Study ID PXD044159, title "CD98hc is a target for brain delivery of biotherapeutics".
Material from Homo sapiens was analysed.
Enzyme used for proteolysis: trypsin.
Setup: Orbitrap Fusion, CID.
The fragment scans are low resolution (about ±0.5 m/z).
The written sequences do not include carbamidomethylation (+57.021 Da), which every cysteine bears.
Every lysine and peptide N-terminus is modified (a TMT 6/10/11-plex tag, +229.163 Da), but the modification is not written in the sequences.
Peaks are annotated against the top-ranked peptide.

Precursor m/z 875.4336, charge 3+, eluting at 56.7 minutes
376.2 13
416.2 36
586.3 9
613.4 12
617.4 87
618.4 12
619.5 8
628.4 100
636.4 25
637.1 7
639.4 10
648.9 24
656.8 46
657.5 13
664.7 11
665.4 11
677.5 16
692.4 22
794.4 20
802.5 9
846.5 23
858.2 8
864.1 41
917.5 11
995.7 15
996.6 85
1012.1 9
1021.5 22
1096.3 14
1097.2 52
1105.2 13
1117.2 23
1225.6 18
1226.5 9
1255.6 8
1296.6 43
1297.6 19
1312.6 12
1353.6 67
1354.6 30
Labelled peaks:
376.2 y1
617.4 y4
802.5 y6
917.5 y7
636.4 y11(2+)
664.7 y12(2+)
1105.2 y22(2+)
416.2 b2
586.3 b4
1021.5 b9
1225.6 b11
613.4 b11(2+)
1296.6 b12
648.9 b12(2+)
1353.6 b13
677.5 b13(2+)
995.7 b20-18(2+)
618.4 y4 iso1
1226.5 b11 iso1
1297.6 b12 iso1
1354.6 b13 iso1
Rank 1: GEP[Oxidation]GPP[Oxidation]GPAGFAGP[Oxidation]P[Oxidation]GADGQP[Oxidation]GAK
Conf.: 0.35
Runners-up: nothing close
Observed mass: 2623.279 Da